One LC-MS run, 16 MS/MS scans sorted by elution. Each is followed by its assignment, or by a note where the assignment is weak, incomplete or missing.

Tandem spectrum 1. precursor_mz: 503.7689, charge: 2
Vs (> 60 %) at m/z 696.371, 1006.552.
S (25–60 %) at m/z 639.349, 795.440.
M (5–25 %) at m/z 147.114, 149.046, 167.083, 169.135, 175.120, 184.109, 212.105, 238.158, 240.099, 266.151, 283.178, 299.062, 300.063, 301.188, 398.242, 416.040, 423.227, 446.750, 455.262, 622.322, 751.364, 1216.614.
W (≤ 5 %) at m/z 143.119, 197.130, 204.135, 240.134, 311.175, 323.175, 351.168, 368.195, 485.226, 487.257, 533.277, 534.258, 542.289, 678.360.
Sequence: [Carbamidomethyl]-GPVGPSGPPGK, very likely
Matched peaks:
y1: 147.11
y2: 204.14
y3: 301.19
y4: 398.24
y5: 455.26
y6: 542.29
y7: 639.35
y8: 696.37
y9: 795.44
y10++: 446.75
b2: 212.11
b3: 311.18
b4: 368.20
y7-NH3: 622.32
y8-H2O: 678.36
a2: 184.11
a3: 283.18
int(PV-CO): 169.14
int(PV): 197.13

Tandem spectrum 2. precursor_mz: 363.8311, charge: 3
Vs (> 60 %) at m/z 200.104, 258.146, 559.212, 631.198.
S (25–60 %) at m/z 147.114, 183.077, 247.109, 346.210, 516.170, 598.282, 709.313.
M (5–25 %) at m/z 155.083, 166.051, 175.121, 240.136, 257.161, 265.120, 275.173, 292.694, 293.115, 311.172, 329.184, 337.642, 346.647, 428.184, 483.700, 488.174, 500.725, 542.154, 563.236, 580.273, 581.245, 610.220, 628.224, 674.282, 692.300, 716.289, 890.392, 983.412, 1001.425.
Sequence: AQYEDIAQK + an aluminium ion in place of three protons (+23.958 Da) (site open), very likely
Matched peaks:
y1: 147.11
y2: 275.17
y3: 346.21
y5: 598.28
y7: 890.39
b2: 200.10
b5: 631.20
y2-H2O: 257.16
y2-NH3: 258.15
y3-NH3: 329.18
y5-H2O: 580.27
y6-H2O: 709.31
y8-NH3: 1001.43
y8-H2O++: 500.73
b2-NH3: 183.08
int(YE-CO): 265.12
int(YE): 293.12

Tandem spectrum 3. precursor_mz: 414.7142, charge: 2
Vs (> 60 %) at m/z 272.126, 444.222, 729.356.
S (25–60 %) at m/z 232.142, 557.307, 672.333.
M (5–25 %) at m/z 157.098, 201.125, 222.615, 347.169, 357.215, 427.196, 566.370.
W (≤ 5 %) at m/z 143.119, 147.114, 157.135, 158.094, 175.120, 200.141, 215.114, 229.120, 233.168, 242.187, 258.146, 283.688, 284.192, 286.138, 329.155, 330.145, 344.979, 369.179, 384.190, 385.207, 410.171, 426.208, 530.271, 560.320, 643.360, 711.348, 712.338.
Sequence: K[Formyl]DLPDGR, very likely
Matched peaks:
y1: 175.12
y2: 232.14
y3: 347.17
y4: 444.22
y4++: 222.62
y5: 557.31
y6: 672.33
b2: 272.13
b3: 385.21
y1-NH3: 158.09
y2-NH3: 215.11
y3-H2O: 329.16
y3-NH3: 330.15
y4-H2O: 426.21
y4-NH3: 427.20
a3: 357.22
int(DL-CO): 201.13
int(DL): 229.12

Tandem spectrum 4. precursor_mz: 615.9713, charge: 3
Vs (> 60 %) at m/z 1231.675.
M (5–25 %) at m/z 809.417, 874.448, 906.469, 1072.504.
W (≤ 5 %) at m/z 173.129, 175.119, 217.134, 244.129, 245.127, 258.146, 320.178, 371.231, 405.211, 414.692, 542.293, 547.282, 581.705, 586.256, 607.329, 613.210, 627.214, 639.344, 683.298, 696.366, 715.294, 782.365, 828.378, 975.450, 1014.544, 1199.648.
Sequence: TGP[Oxidation]P[Oxidation]GPSGISGPP[Oxidation]GPP[Oxidation]GPAGK, long shot / TGPP[Oxidation]GP[Oxidation]SGISGPP[Oxidation]GPP[Oxidation]GPAGK, long shot
The site of the modification is ambiguous.
Matched peaks, taking the likeliest candidate:
y6: 542.29
y7: 639.34
y7++: 320.18
y8: 696.37
y9: 809.42
y9++: 405.21
y10: 906.47
b8: 683.30
y3-NH3: 258.15
a3: 244.13

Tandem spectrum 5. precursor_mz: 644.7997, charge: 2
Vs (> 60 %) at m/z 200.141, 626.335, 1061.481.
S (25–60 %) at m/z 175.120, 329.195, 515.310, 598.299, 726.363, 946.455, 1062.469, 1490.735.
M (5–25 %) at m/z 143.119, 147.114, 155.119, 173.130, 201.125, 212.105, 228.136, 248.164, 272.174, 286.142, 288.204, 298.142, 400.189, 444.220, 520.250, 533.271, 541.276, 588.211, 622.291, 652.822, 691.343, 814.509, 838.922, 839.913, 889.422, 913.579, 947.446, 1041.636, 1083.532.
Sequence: [Carbamidomethyl]-GLDGYQGPDGPR, likely
Matched peaks:
y1: 175.12
y2: 272.17
y3: 329.20
y4: 444.22
y5: 541.28
y6: 598.30
y7: 726.36
y8: 889.42
y9: 946.46
y10: 1061.48
b2: 228.14
b4: 400.19
a2: 200.14
int(LDG): 286.14

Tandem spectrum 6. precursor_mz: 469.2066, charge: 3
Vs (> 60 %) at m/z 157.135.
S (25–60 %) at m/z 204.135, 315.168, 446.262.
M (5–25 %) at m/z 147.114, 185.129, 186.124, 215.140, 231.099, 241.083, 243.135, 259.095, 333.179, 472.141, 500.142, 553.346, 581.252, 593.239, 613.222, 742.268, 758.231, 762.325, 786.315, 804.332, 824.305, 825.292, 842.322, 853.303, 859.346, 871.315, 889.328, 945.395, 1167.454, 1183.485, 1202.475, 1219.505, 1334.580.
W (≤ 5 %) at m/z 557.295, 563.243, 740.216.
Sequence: ALEESNYELEGK and an aluminium ion in place of three protons (+23.958 Da), position not fixed by the fragments, very likely
Matched peaks:
y1: 147.11
y2: 204.14
y3: 333.18
y4: 446.26
y11: 1334.58
b2: 185.13
b10: 1202.48
y2-H2O: 186.12
y3-H2O: 315.17
y5-H2O: 557.30
a2: 157.14
int(EL-CO): 215.14
int(EL): 243.14

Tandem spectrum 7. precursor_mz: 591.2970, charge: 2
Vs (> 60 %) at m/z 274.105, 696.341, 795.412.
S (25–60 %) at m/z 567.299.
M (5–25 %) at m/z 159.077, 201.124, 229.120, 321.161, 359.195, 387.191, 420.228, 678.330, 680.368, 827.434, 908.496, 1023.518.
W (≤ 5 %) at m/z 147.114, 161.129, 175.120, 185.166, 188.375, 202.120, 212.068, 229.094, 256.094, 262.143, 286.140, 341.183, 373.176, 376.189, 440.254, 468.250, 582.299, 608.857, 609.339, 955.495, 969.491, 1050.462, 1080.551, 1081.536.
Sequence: TGDIVEFVC[Propionamide]K, very likely
Matched peaks:
y1: 147.11
y2: 321.16
y3: 420.23
y4: 567.30
y5: 696.34
y6: 795.41
y7: 908.50
y8: 1023.52
y9: 1080.55
b2: 159.08
b3: 274.11
b4: 387.19
y5-H2O: 678.33
b3-H2O: 256.09
b5-H2O: 468.25
a4: 359.20
precursor-H2O++: 582.30
int(DI-CO): 201.12
int(DI): 229.12
int(GDI): 286.14
int(VEF): 376.19

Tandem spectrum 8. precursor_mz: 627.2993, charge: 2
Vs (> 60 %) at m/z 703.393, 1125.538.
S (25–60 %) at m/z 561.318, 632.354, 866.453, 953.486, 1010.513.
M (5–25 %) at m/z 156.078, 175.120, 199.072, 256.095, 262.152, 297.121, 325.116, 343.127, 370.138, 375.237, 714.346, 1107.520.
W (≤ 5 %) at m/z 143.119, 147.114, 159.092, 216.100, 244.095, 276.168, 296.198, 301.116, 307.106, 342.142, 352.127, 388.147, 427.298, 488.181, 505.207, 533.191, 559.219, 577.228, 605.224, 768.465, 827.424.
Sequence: [Carbamidomethyl]-ADGSYAAWLSR, very likely
Matched peaks:
y1: 175.12
y2: 262.15
y3: 375.24
y4: 561.32
y5: 632.35
y6: 703.39
y7: 866.45
y8: 953.49
y9: 1010.51
y10: 1125.54
b2: 244.10
b3: 301.12
b4: 388.15
y10-H2O: 1107.52
b4-H2O: 370.14
a2: 216.10
immonium W: 159.09

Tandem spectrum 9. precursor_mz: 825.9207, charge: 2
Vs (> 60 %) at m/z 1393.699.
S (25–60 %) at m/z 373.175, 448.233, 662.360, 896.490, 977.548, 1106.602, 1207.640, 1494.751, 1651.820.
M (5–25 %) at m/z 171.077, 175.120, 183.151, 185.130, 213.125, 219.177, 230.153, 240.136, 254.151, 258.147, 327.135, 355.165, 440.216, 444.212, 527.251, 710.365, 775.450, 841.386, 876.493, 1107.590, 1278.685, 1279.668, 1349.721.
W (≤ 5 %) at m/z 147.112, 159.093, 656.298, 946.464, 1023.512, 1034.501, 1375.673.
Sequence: [Carbamidomethyl]-VTDATETTITISWR, likely
Matched peaks:
y1: 175.12
y3: 448.23
y5: 662.36
y6: 775.45
y7: 876.49
y8: 977.55
y9: 1106.60
y10: 1207.64
y11: 1278.69
y12: 1393.70
y13: 1494.75
b2: 258.15
b3: 373.18
b4: 444.21
b2-H2O: 240.14
b3-H2O: 355.17
b5-H2O: 527.25
b6-H2O: 656.30
a2: 230.15
immonium W: 159.09

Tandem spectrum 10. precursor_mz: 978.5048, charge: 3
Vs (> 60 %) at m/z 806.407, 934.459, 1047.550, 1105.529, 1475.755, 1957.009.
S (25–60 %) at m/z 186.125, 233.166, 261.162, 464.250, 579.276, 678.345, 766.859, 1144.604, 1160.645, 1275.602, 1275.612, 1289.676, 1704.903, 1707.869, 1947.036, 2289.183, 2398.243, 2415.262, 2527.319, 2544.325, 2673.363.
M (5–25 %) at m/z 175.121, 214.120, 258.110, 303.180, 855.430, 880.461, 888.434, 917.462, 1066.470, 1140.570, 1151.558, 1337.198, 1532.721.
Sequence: FLEQQNQVLQ[Deamidated]TKWELLQQVDTSTR, very likely
Matched peaks:
y1: 175.12
y4: 464.25
y5: 579.28
y6: 678.35
y7: 806.41
y8: 934.46
y9: 1047.55
y10: 1160.65
y11: 1289.68
y12: 1475.76
y14: 1704.90
y16: 1947.04
y19++: 1144.60
y21: 2544.33
y22: 2673.36
y22++: 1337.20
b2: 261.16
b7: 888.43
y20-H2O: 2398.24
y21-NH3: 2527.32
a2: 233.17
int(EQ): 258.11

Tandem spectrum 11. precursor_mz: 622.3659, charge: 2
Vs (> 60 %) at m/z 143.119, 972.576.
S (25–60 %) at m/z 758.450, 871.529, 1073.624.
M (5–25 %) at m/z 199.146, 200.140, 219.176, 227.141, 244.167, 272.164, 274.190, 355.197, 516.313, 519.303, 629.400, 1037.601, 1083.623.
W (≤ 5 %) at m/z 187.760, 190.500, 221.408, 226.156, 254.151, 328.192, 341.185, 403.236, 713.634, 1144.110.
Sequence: NRLTIELEVR picked at isotope +1, very likely
Matched peaks:
y2: 274.19
y3: 403.24
y4: 516.31
y6: 758.45
y8: 972.58
b6-H2O++: 355.20

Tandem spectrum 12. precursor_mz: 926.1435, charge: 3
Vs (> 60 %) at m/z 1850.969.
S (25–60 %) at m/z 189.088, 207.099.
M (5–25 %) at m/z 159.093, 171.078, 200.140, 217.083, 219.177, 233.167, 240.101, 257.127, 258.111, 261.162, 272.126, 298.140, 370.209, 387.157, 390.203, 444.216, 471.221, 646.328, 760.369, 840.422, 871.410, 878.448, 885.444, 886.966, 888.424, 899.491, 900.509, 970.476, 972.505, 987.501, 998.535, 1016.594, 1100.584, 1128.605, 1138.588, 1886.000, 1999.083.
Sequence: FLEQQNQVLQTKWELLQQVDTST, near certain
Matched peaks:
y2: 207.10
b2: 261.16
b3: 390.20
b5: 646.33
b6: 760.37
b7: 888.42
b8: 987.50
b9: 1100.58
b14++: 886.97
b15: 1886.00
b16: 1999.08
y2-H2O: 189.09
b7-NH3: 871.41
b8-NH3: 970.48
b14-NH3++: 878.45
a2: 233.17
int(DT): 217.08
int(EQ-H2O): 240.10
int(QQ): 257.13
int(EQ): 258.11
int(LQQ): 370.21
int(QVDT): 444.22
int(QQVD): 471.22
immonium W: 159.09

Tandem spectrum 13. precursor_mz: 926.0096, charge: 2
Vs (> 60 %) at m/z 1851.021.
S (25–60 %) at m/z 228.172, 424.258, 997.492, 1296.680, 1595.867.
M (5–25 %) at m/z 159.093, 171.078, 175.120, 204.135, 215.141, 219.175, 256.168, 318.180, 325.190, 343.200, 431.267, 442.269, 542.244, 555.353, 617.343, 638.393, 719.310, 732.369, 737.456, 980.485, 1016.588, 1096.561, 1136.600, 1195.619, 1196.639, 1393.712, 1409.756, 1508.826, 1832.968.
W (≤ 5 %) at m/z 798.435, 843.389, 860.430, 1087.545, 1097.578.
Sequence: [Carbamidomethyl]-VVSVLTVVHQDWLNGK, toss-up
Matched peaks:
y2: 204.14
y3: 318.18
y4: 431.27
y5: 617.34
y6: 732.37
y7: 860.43
y8: 997.49
y9: 1096.56
y10: 1195.62
y11: 1296.68
y12: 1409.76
y13: 1508.83
y14: 1595.87
y14++: 798.44
b2: 256.17
b3: 343.20
b4: 442.27
b5: 555.35
b3-H2O: 325.19
b4-H2O: 424.26
b6-H2O: 638.39
b7-H2O: 737.46
a2: 228.17
precursor: 1851.02
int(LT): 215.14
immonium W: 159.09

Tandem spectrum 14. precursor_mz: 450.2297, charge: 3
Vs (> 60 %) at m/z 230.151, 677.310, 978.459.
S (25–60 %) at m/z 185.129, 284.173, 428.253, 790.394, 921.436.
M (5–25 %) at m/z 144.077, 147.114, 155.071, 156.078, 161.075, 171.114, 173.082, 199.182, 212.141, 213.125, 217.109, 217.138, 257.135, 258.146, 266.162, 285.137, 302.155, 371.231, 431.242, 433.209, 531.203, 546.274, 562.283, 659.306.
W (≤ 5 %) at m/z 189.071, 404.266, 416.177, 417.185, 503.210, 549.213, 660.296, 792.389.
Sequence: [Carbamidomethyl]-SIIGMIDMFHK, likely
Matched peaks:
y1: 147.11
y2: 284.17
y3: 431.24
y4: 562.28
y5: 677.31
y6: 790.39
y7: 921.44
y8: 978.46
y9++: 546.27
b2: 258.15
b3: 371.23
b4: 428.25
y2-H2O: 266.16
y5-H2O: 659.31
a2: 230.15
int(GM-CO): 161.08
int(IG): 171.11
int(GM): 189.07
int(FH): 285.14
int(IGM): 302.16
int(MFH): 416.18
int(GMID): 417.19
int(DMFH): 531.20

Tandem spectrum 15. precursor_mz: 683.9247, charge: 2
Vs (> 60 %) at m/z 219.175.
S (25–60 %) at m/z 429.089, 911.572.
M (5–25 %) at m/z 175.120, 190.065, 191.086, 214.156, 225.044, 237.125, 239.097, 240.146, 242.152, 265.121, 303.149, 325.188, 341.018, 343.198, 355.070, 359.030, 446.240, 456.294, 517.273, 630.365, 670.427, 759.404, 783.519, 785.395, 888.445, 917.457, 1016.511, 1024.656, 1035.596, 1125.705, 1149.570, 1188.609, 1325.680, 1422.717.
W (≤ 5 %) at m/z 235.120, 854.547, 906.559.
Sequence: [Carbamidomethyl]-ALTLGALTLPLAR, likely
Matched peaks:
y1: 175.12
y4: 456.29
y6: 670.43
y7: 783.52
y8: 854.55
y10: 1024.66
y11: 1125.71
b2: 242.15
b3: 343.20
b9: 911.57
b3-H2O: 325.19
a2: 214.16

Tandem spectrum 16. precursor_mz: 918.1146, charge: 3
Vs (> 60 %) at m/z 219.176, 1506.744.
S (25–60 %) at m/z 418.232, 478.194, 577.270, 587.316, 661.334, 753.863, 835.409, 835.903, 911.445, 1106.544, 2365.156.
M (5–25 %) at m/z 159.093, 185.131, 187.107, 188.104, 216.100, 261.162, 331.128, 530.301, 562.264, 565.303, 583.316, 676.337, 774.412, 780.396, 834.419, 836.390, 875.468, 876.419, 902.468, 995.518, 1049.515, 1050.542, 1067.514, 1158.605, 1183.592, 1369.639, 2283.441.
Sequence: [Carbamidomethyl]-SADFVVEAIGDDVGTLGFSVEGPSQAK, long shot
Matched peaks:
y5: 530.30
y6: 587.32
y9: 902.47
y10: 1049.52
y11: 1106.54
b2: 216.10
b3: 331.13
b4: 478.19
b5: 577.27
b6: 676.34
b8: 876.42
a2: 188.10

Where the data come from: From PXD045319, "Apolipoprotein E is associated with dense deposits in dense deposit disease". The biological source of the sample is Homo sapiens. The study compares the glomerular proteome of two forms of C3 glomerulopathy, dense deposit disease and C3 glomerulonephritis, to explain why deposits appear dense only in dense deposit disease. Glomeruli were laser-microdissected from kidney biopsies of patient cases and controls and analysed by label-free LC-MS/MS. Conditions of this sample: material: laser-microdissected glomeruli (FFPE kidney biopsy); clinical group: C3 glomerulonephritis. Protease for the digest: trypsin.